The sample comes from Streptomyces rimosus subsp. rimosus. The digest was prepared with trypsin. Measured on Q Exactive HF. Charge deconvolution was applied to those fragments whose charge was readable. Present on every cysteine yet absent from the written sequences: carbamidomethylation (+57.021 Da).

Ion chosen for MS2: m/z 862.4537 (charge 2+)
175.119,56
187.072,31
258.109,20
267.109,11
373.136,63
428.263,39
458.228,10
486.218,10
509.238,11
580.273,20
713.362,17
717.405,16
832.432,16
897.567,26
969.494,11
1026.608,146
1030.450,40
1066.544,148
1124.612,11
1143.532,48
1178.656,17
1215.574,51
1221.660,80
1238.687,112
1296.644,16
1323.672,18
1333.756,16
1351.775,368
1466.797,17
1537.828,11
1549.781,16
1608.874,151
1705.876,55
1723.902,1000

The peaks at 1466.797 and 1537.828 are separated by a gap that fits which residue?
Between the peaks lies a gap of 71.031, matching alanine (A), for which the residue mass is 71.037.

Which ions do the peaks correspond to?
175.12 = y1 +R, 428.26 = y4 +PGV, 897.57 = y8, 1026.61 = y9 +E, 1238.69 = y11 +PD, 1351.78 = y12 +L, 1466.80 = y13 +D, 1537.83 = y14 +A, 1608.87 = y15 +A, 187.07 = b2 +DA, 258.11 = b3 +A, 373.14 = b4 +D, 486.22 = b5 +L, 1296.64 = b12, 1549.78 = b15 +PGV, 1124.61 = y10-NH3, 1221.66 = y11-NH3, 1333.76 = y12-H2O, 458.23 = a5, 1723.90 = precursor

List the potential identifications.
- DAADLPDETVLRPGVR [99%]

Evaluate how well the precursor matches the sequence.
The calculated m/z comes out at 862.4523, for an error of +1.6 ppm.